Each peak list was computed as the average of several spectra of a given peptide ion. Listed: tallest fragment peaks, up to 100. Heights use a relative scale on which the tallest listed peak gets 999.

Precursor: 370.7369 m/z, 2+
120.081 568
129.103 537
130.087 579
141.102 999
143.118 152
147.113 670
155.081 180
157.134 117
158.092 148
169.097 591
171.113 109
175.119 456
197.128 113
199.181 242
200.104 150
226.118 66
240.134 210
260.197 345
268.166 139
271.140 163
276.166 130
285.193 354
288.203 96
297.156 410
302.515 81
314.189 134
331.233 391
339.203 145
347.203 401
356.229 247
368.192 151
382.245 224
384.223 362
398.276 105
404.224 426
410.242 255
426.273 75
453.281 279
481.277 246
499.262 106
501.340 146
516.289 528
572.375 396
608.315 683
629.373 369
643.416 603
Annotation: 147.113 -> y1; 260.197 -> y2; 331.233 -> y3; 501.340 -> y5; 572.375 -> y6; 643.416 -> y7; 169.097 -> b2; 240.134 -> b3; 297.156 -> b4; 410.242 -> b5; 481.277 -> b6; 129.103 -> y1-H2O; 130.087 -> y1-NH3; 141.102 -> a2; 382.245 -> a5; 453.281 -> a6; 143.118 -> int GI-CO; 171.113 -> int GI; 200.104 -> int AAG
First choice: PAAGIAIK, 0.99
Modifications: none
Chemical formula: C34H61N9O9
Source protein: Multidrug resistance protein MdtF (mdtF, P37637)
Location: 285-292
Organism: Escherichia coli
Residues the ladder does not order: none

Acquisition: organism=Escherichia coli. Tandem mass spectra were obtained by HCD.